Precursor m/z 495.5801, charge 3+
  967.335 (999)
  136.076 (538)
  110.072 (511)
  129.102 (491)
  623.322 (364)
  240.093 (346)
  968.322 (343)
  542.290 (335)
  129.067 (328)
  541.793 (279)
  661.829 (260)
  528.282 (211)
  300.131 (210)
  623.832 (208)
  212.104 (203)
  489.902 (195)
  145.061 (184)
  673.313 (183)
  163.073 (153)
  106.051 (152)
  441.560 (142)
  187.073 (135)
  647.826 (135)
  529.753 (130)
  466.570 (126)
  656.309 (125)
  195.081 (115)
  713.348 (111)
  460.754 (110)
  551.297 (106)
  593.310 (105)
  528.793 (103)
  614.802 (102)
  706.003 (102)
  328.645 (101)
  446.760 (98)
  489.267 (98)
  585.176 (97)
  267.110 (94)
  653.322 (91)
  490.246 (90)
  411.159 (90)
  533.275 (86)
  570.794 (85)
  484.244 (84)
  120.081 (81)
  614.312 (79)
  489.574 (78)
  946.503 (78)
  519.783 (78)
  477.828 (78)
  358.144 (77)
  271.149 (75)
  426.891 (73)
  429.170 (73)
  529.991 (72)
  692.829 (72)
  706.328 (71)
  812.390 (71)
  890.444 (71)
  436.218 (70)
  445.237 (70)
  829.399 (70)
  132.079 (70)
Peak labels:
  106.051 y1 +S
  163.073 y2 +G
  300.131 y3 +H
  429.170 y4 +E
  713.348 y7 +GKV
  541.793 y10 2+ +NRV
  623.322 y11 2+ +Y
  240.093 b2 +(-17.03)-QQ
  673.313 b5 +YNR
  829.399 b7 +VG
  528.793 b9 2+ +KV
  593.310 b10 2+ +E
  661.829 b11 2+ +H
  145.061 y2-H2O
  411.159 y4-H2O
  533.275 y10-NH3 2+
  614.312 y11-H2O 2+
  614.802 y11-NH3 2+
  328.645 b5-NH3 2+
  812.390 b7-NH3
  519.783 b9-H2O 2+
  653.322 b11-NH3 2+
  212.104 a2
  489.574 p-H2O 3+
  489.902 p-NH3 3+
  267.110 int EH
  271.149 int NR
  110.072 H immonium
  136.076 Y immonium
  542.290 y10 2+ M+1
  623.832 y11 2+ M+1
Likeliest peptide: (-17.03)-QQYNRVGKVEHGS
Probability correct: 0.99
Not ruled out: nothing close
Modifications: cyclisation to pyroglutamate on the N-terminus
Monoisotopic mass: 1483.7168 Da
Share of listed intensity explained: 52%
Backbone bonds with an ion: 9 of 12
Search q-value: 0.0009
Source protein: Talin-1 (TLN1, Q9Y490)
Position in protein: 434-446
Order not fixed by the main ion series: Q1-Q2, N4-R5, K8-V9

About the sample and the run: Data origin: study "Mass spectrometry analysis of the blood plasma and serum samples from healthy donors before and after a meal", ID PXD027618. The sample is from Homo sapiens. Sample details: material: blood serum; clinical group: healthy; extract: endogenous peptides (below 10 kDa ultrafiltrate, C18 desalted). No protease was added before measurement. Data were collected on Q Exactive HF.